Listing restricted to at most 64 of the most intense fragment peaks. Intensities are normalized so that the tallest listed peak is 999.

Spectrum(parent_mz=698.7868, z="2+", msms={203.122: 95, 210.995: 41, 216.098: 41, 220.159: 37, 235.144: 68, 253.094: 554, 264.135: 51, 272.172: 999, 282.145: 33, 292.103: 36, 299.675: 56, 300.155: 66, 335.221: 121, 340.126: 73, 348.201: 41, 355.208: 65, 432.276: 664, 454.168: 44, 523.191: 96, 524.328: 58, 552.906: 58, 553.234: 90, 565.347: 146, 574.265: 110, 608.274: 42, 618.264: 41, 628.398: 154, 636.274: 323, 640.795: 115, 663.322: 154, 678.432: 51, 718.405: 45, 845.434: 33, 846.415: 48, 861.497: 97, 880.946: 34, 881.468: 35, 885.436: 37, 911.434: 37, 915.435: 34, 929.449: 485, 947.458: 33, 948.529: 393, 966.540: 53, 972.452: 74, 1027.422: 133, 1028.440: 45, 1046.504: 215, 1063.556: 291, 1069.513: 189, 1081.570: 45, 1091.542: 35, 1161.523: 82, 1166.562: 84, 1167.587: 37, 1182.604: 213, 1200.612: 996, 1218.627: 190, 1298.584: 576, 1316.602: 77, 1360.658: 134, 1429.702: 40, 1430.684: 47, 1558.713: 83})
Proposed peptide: HDSGGS(ph)LPLT(ph)PR
Confidence: high
Mods: phosphorylation on S6 and phosphorylation on T10
Calculated monoisotopic mass: 1395.5585 Da
Mass error: +0.4 ppm
Bond coverage: 5 of 11
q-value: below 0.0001
Ions assigned: 272.172 = y2, 253.094 = b2, 636.274 = b7-98, 1046.504 = y10-98, 663.322 = y5, 565.347 = y5-98, 1027.422 = b10-98, 523.191 = b6-98, 1161.523 = y11-98, 340.126 = b3, 355.208 = y3-98, 678.432 = y6-98, 846.415 = b9-98, 454.168 = b5, 845.434 = y7-98

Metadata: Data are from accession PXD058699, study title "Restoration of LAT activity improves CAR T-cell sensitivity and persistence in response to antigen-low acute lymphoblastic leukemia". The material is from Homo sapiens. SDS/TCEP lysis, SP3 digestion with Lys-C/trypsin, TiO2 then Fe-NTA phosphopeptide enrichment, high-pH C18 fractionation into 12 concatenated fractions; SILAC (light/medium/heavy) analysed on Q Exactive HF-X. The digest was prepared with trypsin. MS used: Q Exactive HF-X. Fragment m/z values are singly charged equivalents where a charge could be assigned, and as recorded otherwise.